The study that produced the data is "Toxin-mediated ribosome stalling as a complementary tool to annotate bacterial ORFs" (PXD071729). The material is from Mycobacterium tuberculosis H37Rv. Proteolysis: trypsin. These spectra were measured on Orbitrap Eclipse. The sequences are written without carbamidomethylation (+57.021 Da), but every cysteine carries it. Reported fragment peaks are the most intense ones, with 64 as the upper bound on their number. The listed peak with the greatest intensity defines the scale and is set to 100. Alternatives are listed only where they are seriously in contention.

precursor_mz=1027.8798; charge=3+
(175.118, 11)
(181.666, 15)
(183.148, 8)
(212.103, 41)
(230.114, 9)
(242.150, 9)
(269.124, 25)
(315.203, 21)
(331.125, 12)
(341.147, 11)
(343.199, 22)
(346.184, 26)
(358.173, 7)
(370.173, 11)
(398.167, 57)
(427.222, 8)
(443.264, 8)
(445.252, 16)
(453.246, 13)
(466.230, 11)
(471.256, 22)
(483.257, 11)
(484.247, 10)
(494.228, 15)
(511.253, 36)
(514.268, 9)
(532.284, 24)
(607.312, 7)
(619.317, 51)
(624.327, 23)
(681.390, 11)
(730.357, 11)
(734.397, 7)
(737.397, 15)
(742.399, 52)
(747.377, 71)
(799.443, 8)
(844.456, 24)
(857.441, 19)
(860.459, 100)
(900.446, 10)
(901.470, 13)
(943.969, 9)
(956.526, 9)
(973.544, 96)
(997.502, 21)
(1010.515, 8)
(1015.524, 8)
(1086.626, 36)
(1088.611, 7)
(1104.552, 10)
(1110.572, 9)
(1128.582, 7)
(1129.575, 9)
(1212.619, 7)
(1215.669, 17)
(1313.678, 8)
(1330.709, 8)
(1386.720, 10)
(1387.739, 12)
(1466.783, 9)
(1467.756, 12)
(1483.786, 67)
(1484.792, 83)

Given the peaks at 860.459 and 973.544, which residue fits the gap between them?
The observed gap, 113.085, agrees with the residue mass of leucine or isoleucine (L/I), 113.084.

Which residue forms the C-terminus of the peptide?
R (arginine).

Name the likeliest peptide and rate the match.
GTAIQPIYGPTLDGTLPGNEIIIQSSVGNR
P(correct): 99%
Runners-up: n/a

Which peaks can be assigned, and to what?
860.459 → y8+
973.544 → y9+
1484.792 → y14+ 13C
747.377 → y7+
1483.786 → y14+
398.167 → internal PGNE
742.399 → y14++
619.317 → y6+
212.103 → b3-H2O+
1086.626 → y10+
511.253 → internal PGNEI
346.184 → y3+
269.124 → internal PGN
532.284 → y5+
844.456 → b8+
471.256 → b5+
343.199 → b4+
315.203 → a4+
1215.669 → y11+
445.252 → y4+
901.470 → b9+
453.246 → b5-H2O+
1467.756 → b15-H2O+
175.118 → y1+
681.390 → b7+
1386.720 → y13+
514.268 → y5-H2O+
230.114 → b3+
242.150 → internal IQ
956.526 → y9-NH3+
443.264 → a5+
358.173 → internal SVGN

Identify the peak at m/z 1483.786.
What appears at m/z 1483.786 is y14+, namely the last 14 residues (PGNEIIIQSSVGNR), charge 1+.

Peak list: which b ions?
b3, b4, b5, b7, b8 and b9.